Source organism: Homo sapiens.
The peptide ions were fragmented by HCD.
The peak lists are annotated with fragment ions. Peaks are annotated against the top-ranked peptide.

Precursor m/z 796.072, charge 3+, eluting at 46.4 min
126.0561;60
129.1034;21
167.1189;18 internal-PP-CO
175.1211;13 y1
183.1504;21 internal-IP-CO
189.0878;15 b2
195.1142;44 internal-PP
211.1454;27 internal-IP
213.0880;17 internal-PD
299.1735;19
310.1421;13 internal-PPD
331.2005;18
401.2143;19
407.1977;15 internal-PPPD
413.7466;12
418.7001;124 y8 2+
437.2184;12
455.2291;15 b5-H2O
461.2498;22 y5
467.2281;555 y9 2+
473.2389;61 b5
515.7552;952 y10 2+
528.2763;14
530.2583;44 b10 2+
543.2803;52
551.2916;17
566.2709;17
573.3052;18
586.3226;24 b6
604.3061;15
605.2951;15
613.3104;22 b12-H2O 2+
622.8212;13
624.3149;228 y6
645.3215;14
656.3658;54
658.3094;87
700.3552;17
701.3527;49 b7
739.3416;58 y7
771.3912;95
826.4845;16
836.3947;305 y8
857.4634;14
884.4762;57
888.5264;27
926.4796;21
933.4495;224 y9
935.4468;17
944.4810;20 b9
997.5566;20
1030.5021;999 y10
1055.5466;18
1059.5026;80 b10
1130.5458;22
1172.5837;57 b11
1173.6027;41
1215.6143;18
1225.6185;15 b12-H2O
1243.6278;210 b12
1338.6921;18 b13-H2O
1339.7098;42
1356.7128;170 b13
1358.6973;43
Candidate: STGNLLDKDDLAIPPPDYGAASR (almost certain, 99%)
PTMs: none
Intensity explained: 82%
Protein match: BAR/IMD domain-containing adapter protein 2 (BAIAP2, Q9UQB8)
Precursor neutral mass: 2385.194 Da
Order not shown by the fragments: S1-T2, G3-L5, K8-D9, G19-S22